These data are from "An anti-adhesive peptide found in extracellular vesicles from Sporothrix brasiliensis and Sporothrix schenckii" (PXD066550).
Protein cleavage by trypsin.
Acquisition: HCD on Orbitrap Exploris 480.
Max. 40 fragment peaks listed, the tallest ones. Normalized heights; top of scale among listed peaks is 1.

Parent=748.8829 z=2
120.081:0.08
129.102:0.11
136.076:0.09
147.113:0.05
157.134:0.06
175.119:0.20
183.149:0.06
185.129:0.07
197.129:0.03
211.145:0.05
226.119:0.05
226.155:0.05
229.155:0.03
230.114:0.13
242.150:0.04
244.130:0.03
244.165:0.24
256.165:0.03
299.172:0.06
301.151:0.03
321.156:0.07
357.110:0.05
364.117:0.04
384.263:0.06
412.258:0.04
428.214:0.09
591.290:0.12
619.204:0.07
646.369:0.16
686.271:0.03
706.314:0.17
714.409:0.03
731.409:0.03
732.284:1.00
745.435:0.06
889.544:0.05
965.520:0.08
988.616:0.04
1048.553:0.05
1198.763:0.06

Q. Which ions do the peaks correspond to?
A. {"120.08": "imm. F", "136.08": "imm. Y", "157.13": "a2+", "175.12": "y1+", "185.13": "b2+", "256.17": "b3+", "646.37": "y5+", "745.44": "y6+", "965.52": "y8+", "1048.55": "y9-CH4SO+"}

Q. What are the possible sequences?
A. ALAEM[Oxidation]GYVPVFQR (0.99)

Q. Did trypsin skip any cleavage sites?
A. No, none.

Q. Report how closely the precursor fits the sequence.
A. +1.3 ppm, based on a calculated m/z of 748.8819.

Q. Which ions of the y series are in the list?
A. y1, y5, y6 and y8.

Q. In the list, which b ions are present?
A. b2 and b3.